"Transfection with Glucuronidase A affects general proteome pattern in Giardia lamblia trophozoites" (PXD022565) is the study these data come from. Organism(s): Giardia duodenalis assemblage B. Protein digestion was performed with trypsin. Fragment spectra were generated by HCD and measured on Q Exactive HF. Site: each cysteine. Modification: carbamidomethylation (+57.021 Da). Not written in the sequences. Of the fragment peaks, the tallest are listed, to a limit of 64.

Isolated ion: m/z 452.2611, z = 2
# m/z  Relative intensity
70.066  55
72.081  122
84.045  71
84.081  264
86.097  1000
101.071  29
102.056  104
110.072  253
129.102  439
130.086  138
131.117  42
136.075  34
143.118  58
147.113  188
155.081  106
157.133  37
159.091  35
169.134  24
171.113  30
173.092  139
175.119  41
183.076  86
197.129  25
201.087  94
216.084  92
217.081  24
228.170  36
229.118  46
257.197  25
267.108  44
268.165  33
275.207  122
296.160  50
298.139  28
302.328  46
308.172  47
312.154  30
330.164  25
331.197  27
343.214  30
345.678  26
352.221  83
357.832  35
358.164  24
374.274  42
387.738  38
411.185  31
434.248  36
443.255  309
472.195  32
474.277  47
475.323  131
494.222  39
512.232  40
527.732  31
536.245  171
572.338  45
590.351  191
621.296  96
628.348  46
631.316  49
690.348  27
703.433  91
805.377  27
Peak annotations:
- 147.11: y1 +K
- 275.21: y2 +K
- 374.27: y3 +V
- 475.32: y4 +T
- 590.35: y5 +D
- 703.43: y6 +L
- 352.22: y6++
- 387.74: y7++ +A
- 201.09: b2 +EA
- 129.10: y1-H2O
- 130.09: y1-NH3
- 257.20: y2-H2O
- 572.34: y5-H2O
- 343.21: y6-H2O++
- 183.08: b2-H2O
- 296.16: b3-H2O
- 411.19: b4-H2O
- 512.23: b5-H2O
- 102.06: a1
- 173.09: a2
- 443.26: p-H2O++
- 217.08: internal DT
- 228.17: internal VK
- 229.12: internal LD
- 312.15: internal LDT-H2O
- 330.16: internal LDT
- 72.08: imm V
- 84.05: imm E-H2O
- 84.08: imm K-NH3
- 86.10: imm L/I
Candidates, best first:
#1 EALDTVKK - 99%
Molecular formula: C39H70N10O14; Calculated monoisotopic mass: 902.5073 Da; Explained intensity: 70%; Bond coverage: 7 of 7; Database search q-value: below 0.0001; Measured neutral mass: 902.508 Da